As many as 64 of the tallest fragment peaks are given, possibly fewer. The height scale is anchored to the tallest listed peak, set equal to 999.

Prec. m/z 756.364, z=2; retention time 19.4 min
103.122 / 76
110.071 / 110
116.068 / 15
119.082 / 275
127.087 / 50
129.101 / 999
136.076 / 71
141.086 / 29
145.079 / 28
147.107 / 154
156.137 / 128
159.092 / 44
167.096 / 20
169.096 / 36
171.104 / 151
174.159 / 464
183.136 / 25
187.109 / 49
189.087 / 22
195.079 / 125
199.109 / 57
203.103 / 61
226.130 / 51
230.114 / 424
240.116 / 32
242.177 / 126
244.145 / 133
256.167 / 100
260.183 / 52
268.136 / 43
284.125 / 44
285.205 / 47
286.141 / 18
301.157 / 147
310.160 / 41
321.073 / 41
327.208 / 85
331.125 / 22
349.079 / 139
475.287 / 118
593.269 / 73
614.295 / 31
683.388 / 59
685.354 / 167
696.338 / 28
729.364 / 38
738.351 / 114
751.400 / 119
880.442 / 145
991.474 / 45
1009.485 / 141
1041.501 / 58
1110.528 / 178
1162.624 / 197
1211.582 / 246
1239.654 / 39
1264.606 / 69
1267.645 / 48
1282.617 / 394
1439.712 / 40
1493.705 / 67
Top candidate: TQATTEEFESQLK
Posterior probability: 0.99
PTMs: none | Elemental formula: C64H102N16O26 | Calculated monoisotopic mass: 1510.7151 Da | Bonds covered: 7 of 12 | Peptide ends: one end was not made by the enzyme
Interpreted peaks: 129.101 y1-18 | 230.114 b2 | 1282.617 y11 | 1211.582 y10 | 1110.528 y9 | 880.442 y7 | 1009.485 y8 | 751.400 y6 | 475.287 y4 | 1264.606 y11-18 | 991.474 y8-18 | 284.125 b3-17

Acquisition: Protein digestion was performed with trypsin.